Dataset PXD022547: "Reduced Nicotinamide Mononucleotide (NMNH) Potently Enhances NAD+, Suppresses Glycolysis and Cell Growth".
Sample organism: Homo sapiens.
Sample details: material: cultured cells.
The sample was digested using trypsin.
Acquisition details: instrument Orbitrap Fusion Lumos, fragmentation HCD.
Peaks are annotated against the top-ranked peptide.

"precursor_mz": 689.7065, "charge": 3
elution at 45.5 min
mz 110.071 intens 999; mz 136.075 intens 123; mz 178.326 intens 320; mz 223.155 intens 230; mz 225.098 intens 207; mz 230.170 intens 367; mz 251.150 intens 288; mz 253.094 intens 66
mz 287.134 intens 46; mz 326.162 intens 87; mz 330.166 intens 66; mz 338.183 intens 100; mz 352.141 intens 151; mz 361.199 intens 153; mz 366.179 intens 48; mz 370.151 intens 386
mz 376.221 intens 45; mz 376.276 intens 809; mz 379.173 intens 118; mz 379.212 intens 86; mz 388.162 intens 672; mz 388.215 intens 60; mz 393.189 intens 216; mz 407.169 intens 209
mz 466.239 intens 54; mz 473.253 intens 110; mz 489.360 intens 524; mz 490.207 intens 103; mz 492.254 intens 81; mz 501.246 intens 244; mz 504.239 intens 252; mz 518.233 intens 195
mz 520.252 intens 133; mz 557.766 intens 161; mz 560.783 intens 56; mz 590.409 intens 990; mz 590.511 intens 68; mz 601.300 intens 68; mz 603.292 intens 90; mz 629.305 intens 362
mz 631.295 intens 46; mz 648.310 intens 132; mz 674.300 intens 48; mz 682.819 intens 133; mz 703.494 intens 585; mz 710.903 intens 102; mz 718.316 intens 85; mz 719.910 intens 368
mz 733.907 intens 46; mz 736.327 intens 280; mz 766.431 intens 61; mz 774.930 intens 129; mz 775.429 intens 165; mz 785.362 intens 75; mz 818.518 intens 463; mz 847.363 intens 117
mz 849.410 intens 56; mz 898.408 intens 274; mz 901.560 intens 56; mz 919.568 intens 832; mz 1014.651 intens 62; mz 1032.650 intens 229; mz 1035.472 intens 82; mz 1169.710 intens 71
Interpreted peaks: 376.276: y1 +K(tmt) | 489.360: y2 +L | 590.409: y3 +T | 703.494: y4 +I | 818.518: y5 +D | 919.568: y6 +T | 1032.650: y7 +L | 1169.710: y8 +H | 719.910: y11^2+ +PGD | 388.162: b3 +YSH | 501.246: b4 +L | 629.305: b5 +Q | 898.408: b8 +PGD | 1035.472: b9 +H | 518.233: b9^2+ | 682.819: b12^2+ +LTD | 901.560: y6-H2O | 710.903: y11-H2O^2+ | 774.930: y12-H2O^2+ | 775.429: y12-NH3^2+ | 370.151: b3-H2O | 674.300: b12-NH3^2+ | 473.253: a4 | 223.155: int. HL-CO | 225.098: int. SH | 251.150: int. HL | 253.094: int. DH | 330.166: int. LTD | 338.183: int. SHL | 366.179: int. DHL | 379.212: int. HLQ | 407.169: int. PGDH | 466.239: int. SHLQ | 520.252: int. PGDHL | 110.071: imm. H | 136.075: imm. Y | 230.170: whole tag
Putative peptide: YSHLQPGDHLTDITLK(tmt) [very high, 99%]
PTMs: a TMT 6/10/11-plex tag on K16
Chemical formula: C90[13C]4H148N23[15N]O28
Calculated mass: 2066.0999 Da
Intensity explained: 78%
Cleavages seen: 11 of 15
Source protein: Lysine--tRNA ligase (KARS1, Q15046)